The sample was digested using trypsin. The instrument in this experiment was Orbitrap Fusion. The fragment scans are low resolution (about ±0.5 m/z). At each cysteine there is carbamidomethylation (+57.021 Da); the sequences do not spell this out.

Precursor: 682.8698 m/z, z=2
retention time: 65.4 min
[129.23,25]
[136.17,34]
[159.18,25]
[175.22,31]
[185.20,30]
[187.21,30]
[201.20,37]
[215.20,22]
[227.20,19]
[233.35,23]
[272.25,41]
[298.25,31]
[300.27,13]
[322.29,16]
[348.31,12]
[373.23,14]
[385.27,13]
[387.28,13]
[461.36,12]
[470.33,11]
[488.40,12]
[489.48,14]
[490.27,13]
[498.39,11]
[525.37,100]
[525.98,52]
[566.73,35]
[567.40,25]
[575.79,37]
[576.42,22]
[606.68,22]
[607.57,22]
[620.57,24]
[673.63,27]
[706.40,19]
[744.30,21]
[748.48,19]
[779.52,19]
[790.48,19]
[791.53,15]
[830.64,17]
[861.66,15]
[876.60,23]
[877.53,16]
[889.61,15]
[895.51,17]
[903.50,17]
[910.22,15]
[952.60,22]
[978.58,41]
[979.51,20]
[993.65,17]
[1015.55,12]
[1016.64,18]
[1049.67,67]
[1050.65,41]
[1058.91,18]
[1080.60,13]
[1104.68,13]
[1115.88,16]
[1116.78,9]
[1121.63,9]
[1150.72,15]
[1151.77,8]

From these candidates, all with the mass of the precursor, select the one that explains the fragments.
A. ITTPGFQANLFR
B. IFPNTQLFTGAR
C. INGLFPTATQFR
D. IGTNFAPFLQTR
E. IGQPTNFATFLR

It's A: ITTPGFQANLFR. How many b and y ions match? 12 for A, 2 for B, 3 for C, 4 for D and 2 for E.

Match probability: 99%
Ions assigned: 525.37 [y9(2+)] | 1049.67 [y9] | 1050.65 [y9 isotope] | 575.79 [y10(2+)] | 298.25 [b3-H2O] | 175.22 [y1] | 187.21 [a2] | 620.57 [y5] | 952.60 [y8] | 215.20 [b2] | 748.48 [y6] | 895.51 [y7] | 322.29 [y2] | 1150.72 [y10] | 385.27 [a4] | 470.33 [b5] | 1151.77 [y10 isotope]